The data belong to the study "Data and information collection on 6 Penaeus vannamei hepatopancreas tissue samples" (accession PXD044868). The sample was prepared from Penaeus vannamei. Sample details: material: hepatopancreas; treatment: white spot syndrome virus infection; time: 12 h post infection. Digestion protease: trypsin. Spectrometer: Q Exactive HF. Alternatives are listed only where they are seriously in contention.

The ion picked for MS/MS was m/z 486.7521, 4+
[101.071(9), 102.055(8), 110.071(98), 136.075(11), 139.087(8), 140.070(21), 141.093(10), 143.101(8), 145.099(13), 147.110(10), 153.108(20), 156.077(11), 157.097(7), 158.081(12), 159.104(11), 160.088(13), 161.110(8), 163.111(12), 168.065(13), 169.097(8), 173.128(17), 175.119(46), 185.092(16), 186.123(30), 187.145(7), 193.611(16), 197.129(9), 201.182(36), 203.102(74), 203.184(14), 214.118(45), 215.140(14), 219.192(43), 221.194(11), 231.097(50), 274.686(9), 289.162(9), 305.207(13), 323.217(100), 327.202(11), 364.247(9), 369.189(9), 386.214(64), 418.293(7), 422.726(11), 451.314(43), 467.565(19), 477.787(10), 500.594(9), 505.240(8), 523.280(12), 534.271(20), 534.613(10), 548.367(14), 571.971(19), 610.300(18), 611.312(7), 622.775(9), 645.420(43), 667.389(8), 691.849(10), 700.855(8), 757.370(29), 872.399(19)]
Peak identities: 102.055 [imm(E)], 110.071 [imm(H)], 175.119 [y1], 193.611 [y3++], 289.162 [y2], 369.189 [y3-NH3], 386.214 [y3], 610.300 [y5], 757.370 [y6], 872.399 [y7]
Top hit: (itraq8)-TELTVSHDFSHPNR
How sure: near certain, 99%
Formula: C77[13C]7H130N25[15N]O27; Calculated mass: 1942.9804 Da; Precursor mass error: -0.6 ppm; Explained intensity: 24%; Stretches of unproven order: T1-H7, S10-H11